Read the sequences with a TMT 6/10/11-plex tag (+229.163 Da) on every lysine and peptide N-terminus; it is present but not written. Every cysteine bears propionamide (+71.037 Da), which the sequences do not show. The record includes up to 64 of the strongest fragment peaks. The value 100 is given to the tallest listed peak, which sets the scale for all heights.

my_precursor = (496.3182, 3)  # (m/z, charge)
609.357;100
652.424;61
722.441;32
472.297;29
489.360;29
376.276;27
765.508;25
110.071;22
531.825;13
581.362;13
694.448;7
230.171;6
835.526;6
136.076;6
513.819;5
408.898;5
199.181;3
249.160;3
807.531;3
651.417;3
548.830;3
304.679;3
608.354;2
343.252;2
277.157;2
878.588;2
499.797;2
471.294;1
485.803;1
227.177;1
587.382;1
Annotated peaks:
376.276 → y1 +K
489.360 → y2 +L
652.424 → y3 +Y
765.508 → y4 +I
878.588 → y5 +L
343.252 → b1 +L
472.297 → b2 +E
609.357 → b3 +H
722.441 → b4 +L
835.526 → b5 +I
499.797 → b6^2+ +Y
581.362 → a3
694.448 → a4
807.531 → a5
199.181 → LI-CO internal
227.177 → LI internal
249.160 → IY-CO internal
277.157 → IY internal
110.071 → immonium H
136.076 → immonium Y
230.171 → cleaved tag
Best candidate: LEHLIYLK [99%]
Precursor error: +0.2 ppm
Share of listed intensity explained: 91%
Cleavages seen: 7 of 7
Taxon: Mus musculus

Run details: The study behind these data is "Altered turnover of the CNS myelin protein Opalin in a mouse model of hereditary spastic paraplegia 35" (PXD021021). Sample from Mus musculus. Recorded for this sample: material: brain myelin; mixed conditions: wild type and FA2H knockout at 6, 13 and 17 months. Digested with trypsin. Data acquired on LTQ Orbitrap Velos. Fragment peaks have been charge-reduced to 1+ wherever their charge could be determined.